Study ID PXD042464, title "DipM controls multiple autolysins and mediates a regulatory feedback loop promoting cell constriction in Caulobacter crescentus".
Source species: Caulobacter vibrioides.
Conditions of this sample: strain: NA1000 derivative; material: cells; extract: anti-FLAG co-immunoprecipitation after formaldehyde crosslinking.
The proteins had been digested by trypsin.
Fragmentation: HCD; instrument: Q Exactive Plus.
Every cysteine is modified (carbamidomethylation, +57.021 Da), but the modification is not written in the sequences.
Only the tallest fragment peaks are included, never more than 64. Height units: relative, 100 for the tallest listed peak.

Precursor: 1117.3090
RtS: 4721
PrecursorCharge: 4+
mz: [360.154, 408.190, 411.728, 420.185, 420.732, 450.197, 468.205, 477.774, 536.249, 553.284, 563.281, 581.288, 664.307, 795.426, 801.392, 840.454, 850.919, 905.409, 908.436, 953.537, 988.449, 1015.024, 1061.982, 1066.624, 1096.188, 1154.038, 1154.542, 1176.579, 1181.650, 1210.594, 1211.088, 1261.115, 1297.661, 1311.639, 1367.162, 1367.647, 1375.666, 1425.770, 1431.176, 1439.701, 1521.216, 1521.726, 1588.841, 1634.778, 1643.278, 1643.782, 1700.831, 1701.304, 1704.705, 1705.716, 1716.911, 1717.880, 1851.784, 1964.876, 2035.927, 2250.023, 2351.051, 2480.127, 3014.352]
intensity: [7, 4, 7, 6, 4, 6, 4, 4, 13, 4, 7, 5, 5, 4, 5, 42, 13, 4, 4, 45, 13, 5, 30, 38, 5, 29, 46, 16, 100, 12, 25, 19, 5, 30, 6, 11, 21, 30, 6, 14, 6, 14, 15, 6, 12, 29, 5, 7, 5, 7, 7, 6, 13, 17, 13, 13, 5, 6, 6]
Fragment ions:
y10: 1176.579
y14++: 801.392
y15: 1700.831
y15++: 850.919
y16++: 908.436
y17++: 988.449
y18++: 1061.982
y20++: 1154.038
y21++: 1210.594
y22++: 1261.115
y23++: 1311.639
y24++: 1375.666
y25++: 1439.701
y26++: 1521.216
y28++: 1643.278
b8: 840.454
b8++: 420.732
b9: 953.537
b10: 1066.624
b11: 1181.650
b13: 1425.770
b14: 1588.841
b15: 1716.911
y24-NH3++: 1367.162
y25-NH3++: 1431.176
y28-NH3++: 1634.778
b8-H2O++: 411.728
b18-H2O++: 1015.024
internal DPF: 360.154
internal PFY: 408.190
internal YQQ: 420.185
internal PFYQ: 536.249
internal PFYQQ: 664.307
y20++ iso1: 1154.542
y21++ iso1: 1211.088
y26++ iso1: 1521.726
y28++ iso1: 1643.782
Best match: LRPDLSSAIIDPFYQQTTLALFCDVVNPDTGTPYNRDPR
Reliability: 0.90
Runners-up: n/a
Molecular formula: C198H305N53O63S
Calculated mass: 4465.2012 Da
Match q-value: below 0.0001
Taxon: Caulobacter vibrioides
Order taken from the database: L1-A8, P12-F13, A20-L21, V26-D29, T30-R39